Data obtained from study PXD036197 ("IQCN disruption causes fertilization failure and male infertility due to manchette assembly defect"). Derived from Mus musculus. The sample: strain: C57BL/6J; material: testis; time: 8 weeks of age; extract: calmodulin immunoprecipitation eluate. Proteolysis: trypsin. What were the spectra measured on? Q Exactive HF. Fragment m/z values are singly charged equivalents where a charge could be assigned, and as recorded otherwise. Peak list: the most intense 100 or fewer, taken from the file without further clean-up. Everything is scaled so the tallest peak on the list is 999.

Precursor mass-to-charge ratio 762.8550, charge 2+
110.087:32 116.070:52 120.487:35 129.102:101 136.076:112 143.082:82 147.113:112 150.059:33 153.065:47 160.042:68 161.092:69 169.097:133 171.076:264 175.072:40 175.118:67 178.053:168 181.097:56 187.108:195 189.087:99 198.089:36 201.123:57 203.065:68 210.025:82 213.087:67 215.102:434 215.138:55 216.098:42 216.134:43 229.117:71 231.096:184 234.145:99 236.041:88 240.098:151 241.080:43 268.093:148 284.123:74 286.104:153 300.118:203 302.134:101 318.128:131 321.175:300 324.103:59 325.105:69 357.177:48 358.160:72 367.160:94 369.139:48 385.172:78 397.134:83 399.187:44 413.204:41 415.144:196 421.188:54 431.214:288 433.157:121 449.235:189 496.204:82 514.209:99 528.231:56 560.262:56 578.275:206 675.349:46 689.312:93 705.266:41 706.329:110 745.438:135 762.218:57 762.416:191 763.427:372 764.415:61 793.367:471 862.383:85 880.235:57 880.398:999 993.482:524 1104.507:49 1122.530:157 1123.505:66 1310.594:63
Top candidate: VDSTELSSQEQSSK
Conf.: confident
Modified residues: none | Formula: C60H101N17O29 | Theoretical neutral mass: 1523.6951 Da | Precursor error: +0.2 ppm | Matched intensity: 63% | Bond coverage: 12 of 13 | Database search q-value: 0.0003 | Protein's organism: Mus musculus | Residues whose order the peaks leave open: V1-D2
Identified fragments: {"147.113": "y1", "234.145": "y2", "321.175": "y3", "449.235": "y4", "578.275": "y5", "706.329": "y6", "793.367": "y7", "880.398": "y8", "993.482": "y9", "1122.530": "y10", "1310.594": "y12", "215.102": "b2", "302.134": "b3", "129.102": "y1-H2O", "216.134": "y2-H2O", "560.262": "y5-H2O", "689.312": "y6-NH3", "862.383": "y8-H2O", "1104.507": "y10-H2O", "284.123": "b3-H2O", "385.172": "b4-H2O", "514.209": "b5-H2O", "187.108": "a2", "161.092": "ST-CO internal", "171.076": "ST-H2O internal", "175.072": "SS internal", "189.087": "ST internal", "198.089": "SQ-H2O internal", "201.123": "LS internal", "203.065": "DS internal", "213.087": "TE-H2O internal", "216.098": "SQ internal", "231.096": "TE internal", "300.118": "STE-H2O internal", "318.128": "STE internal", "431.214": "STEL internal", "433.157": "DSTE internal"}